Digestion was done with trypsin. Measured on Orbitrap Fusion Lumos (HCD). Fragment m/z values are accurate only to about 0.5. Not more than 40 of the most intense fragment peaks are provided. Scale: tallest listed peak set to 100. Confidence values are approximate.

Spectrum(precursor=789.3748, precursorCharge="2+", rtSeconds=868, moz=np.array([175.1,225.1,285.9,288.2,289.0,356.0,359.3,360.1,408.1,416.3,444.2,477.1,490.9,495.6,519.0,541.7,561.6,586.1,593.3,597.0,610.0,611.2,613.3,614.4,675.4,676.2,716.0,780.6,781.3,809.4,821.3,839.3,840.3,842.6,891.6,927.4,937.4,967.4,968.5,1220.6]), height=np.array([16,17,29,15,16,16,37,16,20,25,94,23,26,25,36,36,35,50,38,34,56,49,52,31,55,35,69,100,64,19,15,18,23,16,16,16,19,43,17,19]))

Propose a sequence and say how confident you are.
#1 RSDHDKPHQQSDK (confidence 99%)

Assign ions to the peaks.
b3 359.3 | y4 477.1 | y9++ 541.7 | b5-H2O 593.3 | p-H2O++ 780.6 | p-NH3++ 781.3 | y7-H2O 821.3 | y7 839.3 | y8 967.4 | y8 isotope 968.5

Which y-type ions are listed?
y4, y7, y8 and y9.

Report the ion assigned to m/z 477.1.
The signal at m/z 477.1 is annotated y4: the last 4 residues (QSDK), charge 1+.

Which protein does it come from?
Zinc finger CCCH domain-containing protein 4 (Zc3h4, Q6ZPZ3), residues 377 to 389.

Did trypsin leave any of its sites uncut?
The peptide has 1, after R1.